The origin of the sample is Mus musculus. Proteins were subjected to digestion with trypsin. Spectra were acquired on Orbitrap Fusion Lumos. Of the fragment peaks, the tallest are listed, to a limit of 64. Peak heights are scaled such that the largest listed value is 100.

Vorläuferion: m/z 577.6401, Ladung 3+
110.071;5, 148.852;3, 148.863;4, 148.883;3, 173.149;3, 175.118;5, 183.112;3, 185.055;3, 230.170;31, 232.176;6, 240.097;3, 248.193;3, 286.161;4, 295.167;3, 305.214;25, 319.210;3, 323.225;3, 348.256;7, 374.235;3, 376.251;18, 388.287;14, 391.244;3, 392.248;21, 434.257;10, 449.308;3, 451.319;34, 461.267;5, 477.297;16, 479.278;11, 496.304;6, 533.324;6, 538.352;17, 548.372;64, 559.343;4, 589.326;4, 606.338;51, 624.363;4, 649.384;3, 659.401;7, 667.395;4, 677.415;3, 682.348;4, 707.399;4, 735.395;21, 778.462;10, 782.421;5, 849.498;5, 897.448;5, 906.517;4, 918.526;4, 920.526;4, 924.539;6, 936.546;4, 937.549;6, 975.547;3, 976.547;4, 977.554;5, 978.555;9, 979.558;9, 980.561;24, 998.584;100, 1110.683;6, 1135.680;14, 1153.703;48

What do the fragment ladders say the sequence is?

Precursor m/z 577.6401, charge 3+, neutral mass 1729.898 Da.

Reading the y ions from the C-terminus, with water plus a proton (19.018) as the start:
y1 451.319: +432.301 = K(+304.21)
y2 538.352: +87.033 = S
y3 667.395: +129.043 = E
y4 782.421: +115.026 = D
y5 897.448: +115.027 = D
Delta (MH+ - last y): 833.46 = a stretch that the mass alone does not identify

We read the b series from the N-terminus, starting from a proton (1.007):
b1 392.248: +391.241 = S with the terminal +304.21
b2 479.278: +87.030 = S
b4 735.395: +256.117 = tentatively Q + Q

Between the cleavages of b 735.395 and y 897.448, by the precursor mass: 99.07 = V

So far the sequence reads [+304.2071]-SS[256.117 Da]VDDESK[+304.2071], with masses in place of the unread parts.

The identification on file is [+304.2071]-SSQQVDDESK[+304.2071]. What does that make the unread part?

- QQ: calculated 256.117, observed 256.117
Total: 1729.898 Da calculated, 1729.898 Da from the precursor.

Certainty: firm
Explained peaks:
451.32,y1
538.35,y2
667.40,y3
782.42,y4
897.45,y5
392.25,b1
479.28,b2
735.40,b4
649.38,y3-H2O
461.27,b2-H2O
589.33,b3-H2O
707.40,a4
305.21,cleaved tag